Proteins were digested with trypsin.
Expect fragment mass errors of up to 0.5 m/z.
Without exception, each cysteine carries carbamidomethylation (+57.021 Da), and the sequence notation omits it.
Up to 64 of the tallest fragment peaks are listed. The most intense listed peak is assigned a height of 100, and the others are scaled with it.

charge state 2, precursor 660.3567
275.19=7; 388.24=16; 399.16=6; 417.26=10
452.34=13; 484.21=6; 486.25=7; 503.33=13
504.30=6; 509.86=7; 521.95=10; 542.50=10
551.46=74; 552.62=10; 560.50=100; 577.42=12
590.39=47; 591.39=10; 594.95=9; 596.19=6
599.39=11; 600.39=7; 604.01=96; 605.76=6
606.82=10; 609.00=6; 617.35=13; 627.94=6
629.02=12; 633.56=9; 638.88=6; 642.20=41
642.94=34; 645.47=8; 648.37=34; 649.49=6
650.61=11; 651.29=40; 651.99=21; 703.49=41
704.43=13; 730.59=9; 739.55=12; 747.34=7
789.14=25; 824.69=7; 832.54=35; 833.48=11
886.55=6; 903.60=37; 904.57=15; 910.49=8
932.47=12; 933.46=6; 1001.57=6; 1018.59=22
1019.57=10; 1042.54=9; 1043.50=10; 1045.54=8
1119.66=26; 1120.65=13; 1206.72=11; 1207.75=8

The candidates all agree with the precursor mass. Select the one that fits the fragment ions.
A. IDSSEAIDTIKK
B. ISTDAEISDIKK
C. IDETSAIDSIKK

Best fit: B
b and y ions matched: 6 for A, 19 for B and 10 for C.

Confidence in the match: firm, 99%
Explained peaks: y2 275.19, y3 388.24, b4-18 399.16, b4 417.26, y8^2 452.34, y4-17 486.25, y4 503.33, y9^2 509.86, y10-18^2 551.46, y10^2 560.50, y5 590.39, y5 iso1 591.39, b6-18 599.39, y11^2 604.01, b6 617.35, precursor-18^2 651.29, y6 703.49, y6 iso1 704.43, y7 832.54, y7 iso1 833.48, y8-17 886.55, y8 903.60, y8 iso1 904.57, b9 932.47, b9 iso1 933.46, y9-17 1001.57, y9 1018.59, y9 iso1 1019.57, b10 1045.54, y10 1119.66, y10 iso1 1120.65, y11 1206.72, y11 iso1 1207.75